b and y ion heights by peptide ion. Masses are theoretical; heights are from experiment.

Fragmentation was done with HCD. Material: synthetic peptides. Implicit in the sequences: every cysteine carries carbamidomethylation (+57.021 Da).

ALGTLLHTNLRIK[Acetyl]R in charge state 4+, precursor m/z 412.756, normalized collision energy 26
175.1190: 7 "y1"
185.1284: 11 "b2"
360.5526: 11 "y8³⁺"
398.2473: 12 "y9³⁺"
421.2720: 2 "y6²⁺"
435.9420: 18 "y10³⁺"
469.6245: 11 "y11³⁺"
471.7958: 33 "y7²⁺"
488.6317: 100 "y12³⁺"
526.3264: 11 "y13³⁺"
540.3253: 97 "y8²⁺"
596.8673: 80 "y9²⁺"
653.4093: 37 "y10²⁺"
732.4439: 8 "y12²⁺"

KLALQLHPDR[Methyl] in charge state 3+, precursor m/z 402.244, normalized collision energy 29
189.1346: 30 "y1"
201.1108: 4 "y3²⁺"
242.1863: 1 "b2"
269.6403: 12 "y4²⁺"
304.1616: 5 "y2"
313.2234: 1 "b3"
326.1823: 5 "y5²⁺"
390.2116: 8 "y6²⁺"
401.2143: 100 "y3"
446.7536: 22 "y7²⁺"
482.2722: 44 "y8²⁺"
538.2732: 54 "y4"
538.8142: 30 "y9²⁺"
554.3661: 3 "b5"
651.3573: 38 "y5"
667.4501: 7 "b6"
779.4158: 22 "y6"
892.4999: 8 "y7"

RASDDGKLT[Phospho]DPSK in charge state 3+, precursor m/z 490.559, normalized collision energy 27
147.1128: 11 "y1"
234.1448: 8 "y2"
331.1976: 100 "y3"
365.6776: 5 "b7²⁺"
370.6649: 2 "y6²⁺"
422.2196: 14 "b8²⁺"
430.2045: 21 "b4"
446.2245: 11 "y4"
463.2231: 33 "y8²⁺"
520.7366: 12 "y9²⁺"
545.2314: 48 "b5"
570.2401: 74 "b10²⁺"
602.2529: 20 "b6"
662.2825: 4 "b12²⁺"
730.3478: 11 "b7"
740.3226: 6 "y6"

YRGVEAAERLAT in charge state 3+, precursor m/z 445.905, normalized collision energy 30
120.0655: 84 "y1"
191.1026: 9 "y2"
238.6344: 2 "b4²⁺"
303.1557: 19 "b5²⁺"
320.1717: 10 "b2"
330.6874: 4 "y6²⁺"
338.6743: 11 "b6²⁺"
377.1932: 16 "b3"
460.2878: 26 "y4"
476.2616: 69 "b4"
516.7647: 80 "b9²⁺"
573.3067: 42 "b10²⁺"
586.8228: 6 "y11²⁺"
589.3304: 100 "y5"
605.3042: 100 "b5"
608.8253: 76 "b11²⁺"
660.3675: 89 "y6"
676.3413: 65 "b6"
731.4046: 51 "y7"
747.3784: 11 "b7"
860.4472: 4 "y8"
876.4210: 2 "b8"

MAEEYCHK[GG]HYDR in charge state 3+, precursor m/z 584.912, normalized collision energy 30
175.1190: 11 "y1"
203.0849: 19 "b2"
290.1459: 3 "y2"
295.6377: 1 "y4²⁺"
332.1275: 5 "b3"
416.7067: 1 "y5²⁺"
453.2092: 6 "y3"
461.1701: 1 "b4"
485.2361: 6 "y6²⁺"
565.2514: 10 "y7²⁺"
590.2681: 11 "y4"
646.7831: 22 "y8²⁺"
711.3044: 28 "y9²⁺"
775.8257: 73 "y10²⁺"
811.3442: 100 "y11²⁺"
832.4060: 8 "y5"
969.4650: 6 "y6"
1129.4956: 2 "y7"

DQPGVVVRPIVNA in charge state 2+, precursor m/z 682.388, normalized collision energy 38
204.0979: 15 "y2"
244.0928: 43 "b2"
303.1663: 4 "y3"
341.1456: 1 "b3"
398.1670: 6 "b4"
513.3031: 11 "y5"
560.8455: 3 "y11²⁺"
669.4042: 17 "y6"
768.4727: 46 "y7"
851.4734: 3 "b8"
867.5411: 82 "y8"
966.6095: 22 "y9"
1023.6309: 50 "y10"
1061.6102: 2 "b10"
1120.6837: 100 "y11"
1160.6786: 2 "b11"

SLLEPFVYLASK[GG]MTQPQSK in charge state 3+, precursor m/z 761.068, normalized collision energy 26
147.1128: 2 "y1"
201.1234: 33 "b2"
234.1448: 2 "y2"
314.2074: 18 "b3"
443.2500: 16 "b4"
459.2562: 21 "y4"
587.3148: 4 "y5"
610.3086: 2 "y10²⁺"
666.8506: 2 "y11²⁺"
688.3624: 7 "y6"
748.3823: 6 "y12²⁺"
797.9165: 3 "y13²⁺"
819.4029: 6 "y7"
871.4507: 2 "y14²⁺"
919.9771: 100 "y15²⁺"
984.4984: 31 "y16²⁺"
1041.0404: 36 "y17²⁺"
1061.5408: 3 "y8"
1148.5729: 6 "y9"
1219.6100: 7 "y10"
1332.6940: 4 "y11"
1495.7573: 4 "y12"

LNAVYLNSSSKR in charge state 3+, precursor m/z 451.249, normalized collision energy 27
175.1190: 5 "y1"
228.1343: 33 "b2"
282.6586: 2 "y5²⁺"
299.1714: 14 "b3"
303.2139: 1 "y2"
339.6801: 9 "y6²⁺"
390.2459: 3 "y3"
396.2221: 18 "y7²⁺"
398.2398: 2 "b4"
477.2780: 8 "y4"
477.7538: 100 "y8²⁺"
527.2880: 35 "y9²⁺"
561.3031: 2 "b5"
562.8066: 59 "y10²⁺"
564.3100: 18 "y5"
619.8280: 34 "y11²⁺"
678.3529: 45 "y6"
791.4370: 24 "y7"
954.5003: 27 "y8"
1053.5687: 4 "y9"

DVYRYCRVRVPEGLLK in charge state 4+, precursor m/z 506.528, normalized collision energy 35
147.1128: 52 "y1"
215.1026: 5 "b2"
260.1969: 10 "y2"
328.7025: 2 "y6²⁺"
423.5487: 5 "b9³⁺"
430.3024: 3 "y4"
497.2818: 3 "y12³⁺"
505.8215: 2 "y9²⁺"
531.9366: 10 "b12³⁺"
549.3155: 1 "y13³⁺"
550.9438: 50 "b13³⁺"
559.3450: 1 "y5"
588.6385: 100 "b14³⁺"
603.6699: 5 "y14³⁺"
626.3332: 78 "b15³⁺"
797.4014: 2 "b12²⁺"
825.9121: 11 "b13²⁺"
882.4541: 23 "b14²⁺"

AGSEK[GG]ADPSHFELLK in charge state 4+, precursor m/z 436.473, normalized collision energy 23
129.0659: 9 "b2"
147.1128: 6 "y1"
216.0979: 2 "b3"
294.1428: 3 "b5²⁺"
324.1834: 7 "y8³⁺"
345.1405: 4 "b4"
362.5257: 4 "y9³⁺"
387.1748: 9 "b7²⁺"
393.7291: 5 "y6²⁺"
466.9174: 6 "y11³⁺"
485.7715: 100 "y8²⁺"
509.9316: 3 "y12³⁺"
538.9423: 35 "y13³⁺"
543.2849: 28 "y9²⁺"
557.9494: 36 "y14³⁺"
578.8035: 27 "y10²⁺"
587.2784: 5 "b5"
649.3920: 3 "y5"
658.3155: 2 "b6"
699.8724: 5 "y11²⁺"
786.4509: 4 "y6"

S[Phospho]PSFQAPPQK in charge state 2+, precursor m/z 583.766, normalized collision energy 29
147.1128: 36 "y1"
265.0584: 16 "b2"
275.1714: 6 "y2"
352.0904: 5 "b3"
372.2242: 22 "y3"
469.2769: 100 "y4"
500.2665: 11 "y9²⁺"
540.3140: 34 "y5"
668.3726: 25 "y6"
815.4410: 54 "y7"
902.4730: 10 "y8"

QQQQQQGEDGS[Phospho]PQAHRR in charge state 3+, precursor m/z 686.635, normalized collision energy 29
175.1190: 11 "y1"
234.6431: 8 "y3²⁺"
257.1244: 65 "b2"
270.1617: 8 "y4²⁺"
382.7173: 100 "y6²⁺"
385.1830: 34 "b3"
494.7273: 31 "y8²⁺"
513.2416: 10 "b4"
539.3161: 5 "y4"
552.2407: 24 "y9²⁺"
616.7620: 8 "y10²⁺"
645.2728: 80 "y11²⁺"
709.3021: 24 "y12²⁺"
764.4274: 11 "y6"
773.3314: 28 "y13²⁺"
837.3607: 23 "y14²⁺"
901.3899: 27 "y15²⁺"
988.4473: 5 "y8"